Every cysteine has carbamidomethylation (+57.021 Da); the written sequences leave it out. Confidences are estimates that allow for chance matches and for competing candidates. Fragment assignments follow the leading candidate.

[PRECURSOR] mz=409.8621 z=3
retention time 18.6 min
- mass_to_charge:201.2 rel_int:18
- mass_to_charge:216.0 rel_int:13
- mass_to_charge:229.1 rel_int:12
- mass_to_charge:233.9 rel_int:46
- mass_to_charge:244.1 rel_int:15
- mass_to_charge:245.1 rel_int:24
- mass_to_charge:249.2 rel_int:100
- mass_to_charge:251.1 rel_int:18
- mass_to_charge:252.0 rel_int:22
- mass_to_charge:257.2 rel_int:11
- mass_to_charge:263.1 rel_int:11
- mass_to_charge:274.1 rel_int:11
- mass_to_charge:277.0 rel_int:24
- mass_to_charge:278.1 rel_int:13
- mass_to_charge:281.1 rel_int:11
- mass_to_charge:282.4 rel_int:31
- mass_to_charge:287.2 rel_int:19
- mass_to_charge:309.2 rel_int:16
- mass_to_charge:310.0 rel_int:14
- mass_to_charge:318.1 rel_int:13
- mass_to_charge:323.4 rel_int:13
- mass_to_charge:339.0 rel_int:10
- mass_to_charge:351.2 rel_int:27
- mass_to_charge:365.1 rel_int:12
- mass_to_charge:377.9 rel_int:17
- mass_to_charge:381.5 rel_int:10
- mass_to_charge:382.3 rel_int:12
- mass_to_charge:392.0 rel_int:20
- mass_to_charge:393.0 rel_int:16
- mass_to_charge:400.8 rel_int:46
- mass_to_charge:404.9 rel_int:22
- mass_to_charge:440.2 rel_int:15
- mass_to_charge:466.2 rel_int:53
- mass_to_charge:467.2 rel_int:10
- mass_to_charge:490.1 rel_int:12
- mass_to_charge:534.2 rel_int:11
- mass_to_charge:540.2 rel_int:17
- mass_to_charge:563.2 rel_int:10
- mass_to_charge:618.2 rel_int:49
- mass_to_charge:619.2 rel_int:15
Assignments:
m/z 534.2: y5
m/z 351.2: b3 +RGH
m/z 466.2: b4 +D
m/z 233.9: b4++
m/z 563.2: b5 +P
m/z 282.4: b5++
m/z 404.9: b7++ +MN
m/z 440.2: b8++ +A
m/z 467.2: b4 isotope
ID: RGHDPMNAAMK [almost certain]
PTMs: none; Monoisotopic mass: 1226.5648 Da; Precursor error: -0.3 ppm; Explained intensity: 27%; Bond coverage: 6 of 10; From protein: Probable 3-hydroxyacyl-CoA dehydrogenase (fadN, O32178); Position in protein: 631-641; Taxon: Bacillus subtilis; Neutral mass: 1226.564 Da

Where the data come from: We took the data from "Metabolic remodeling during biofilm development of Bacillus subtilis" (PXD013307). Taxonomy: Bacillus subtilis subsp. subtilis NCIB 3610 = ATCC 6051 = DSM 10. Conditions of this sample: strain: NCIB 3610; material: pellicle biofilm cells; time: 28 h. Digest: trypsin. The peptide ions were fragmented by HCD. Fragments were measured at unit resolution, so match them within 0.5 m/z.